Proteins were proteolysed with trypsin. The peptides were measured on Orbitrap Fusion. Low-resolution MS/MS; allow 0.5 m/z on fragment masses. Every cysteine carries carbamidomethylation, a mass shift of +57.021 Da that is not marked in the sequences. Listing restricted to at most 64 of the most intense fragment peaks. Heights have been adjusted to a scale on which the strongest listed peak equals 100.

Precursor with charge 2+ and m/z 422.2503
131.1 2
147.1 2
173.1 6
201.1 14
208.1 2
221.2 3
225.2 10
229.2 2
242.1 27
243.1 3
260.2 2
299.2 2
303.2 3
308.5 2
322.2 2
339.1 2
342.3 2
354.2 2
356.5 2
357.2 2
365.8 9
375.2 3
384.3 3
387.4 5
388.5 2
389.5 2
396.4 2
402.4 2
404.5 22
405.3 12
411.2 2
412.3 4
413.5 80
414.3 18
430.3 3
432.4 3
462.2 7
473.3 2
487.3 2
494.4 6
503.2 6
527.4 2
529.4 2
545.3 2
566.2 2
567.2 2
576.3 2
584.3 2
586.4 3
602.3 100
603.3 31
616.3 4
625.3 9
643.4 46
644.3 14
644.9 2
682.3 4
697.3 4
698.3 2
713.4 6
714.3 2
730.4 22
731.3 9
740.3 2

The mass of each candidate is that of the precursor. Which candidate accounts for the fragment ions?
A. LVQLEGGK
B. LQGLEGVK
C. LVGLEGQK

(B)
Matched b and y ion counts: 5 for A, 11 for B and 4 for C.

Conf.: 99%
Peak annotations: y3 303.2, y4 432.4, y5 545.3, y6 602.3, y7 730.4, y7++ 365.8, b2 242.1, b4 412.3, b7 697.3, y2-NH3 229.2, y7-NH3 713.4, b2-NH3 225.2, a4 384.3, p-H2O++ 413.5, y6 iso1 603.3, b7 iso1 698.3, y7-NH3 iso1 714.3, y7 iso1 731.3